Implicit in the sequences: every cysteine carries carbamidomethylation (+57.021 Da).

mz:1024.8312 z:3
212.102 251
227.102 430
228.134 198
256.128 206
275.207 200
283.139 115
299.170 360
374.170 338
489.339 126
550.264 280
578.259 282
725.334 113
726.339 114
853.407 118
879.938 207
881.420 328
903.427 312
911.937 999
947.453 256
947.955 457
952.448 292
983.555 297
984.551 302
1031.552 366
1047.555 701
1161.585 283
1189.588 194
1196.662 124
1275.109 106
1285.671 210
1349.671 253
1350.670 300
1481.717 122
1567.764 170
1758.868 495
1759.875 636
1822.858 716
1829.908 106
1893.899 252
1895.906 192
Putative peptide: AINPEFGFFGVAPGTSMSTNPNAM[+15.9949]ETIKK
How sure: high
Mods: oxidation on M24; Chemical formula: C136H210N34O43S2; Monoisotopic mass: 3071.4732 Da; Mass error: -0.5 ppm; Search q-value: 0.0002; Protein match: phosphoenolpyruvate carboxykinase (GTP) (MEDL_62346, A0A8S3VAP4); Protein positions: 359-387; Protein's organism: Mytilus edulis; Measured neutral mass: 3071.472 Da; Order not shown by the fragments: A1-N3, P4-V11, P13-M17, S18-T19, P21-E25, T26-I27
Peak assignments:
mz,ion
228.134,internal GVA
256.128,internal PGT
275.207,y_2+
283.139,internal PNA
299.170,b_3+
374.170,internal PEF
489.339,y_4+
578.259,internal PEFGF
879.938,y_17-CH4SO++
903.427,y_17-NH3++
911.937,y_17++
947.453,y_18++
947.955,y_18++ iso1
983.555,y_9-CH4SO+
984.551,y_9-CH4SO+ iso1
1047.555,y_9+
1161.585,y_10+
1285.671,y_12-CH4SO+
1349.671,y_12+
1350.670,y_12+ iso1
1758.868,y_17-CH4SO+
1759.875,y_17-CH4SO+ iso1
1822.858,y_17+
1829.908,y_18-CH4SO+
1893.899,y_18+

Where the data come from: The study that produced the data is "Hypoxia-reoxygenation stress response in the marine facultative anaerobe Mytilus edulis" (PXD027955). Material from Mytilus edulis was analysed. Protease for the digest: trypsin. Spectrometer: Q Exactive.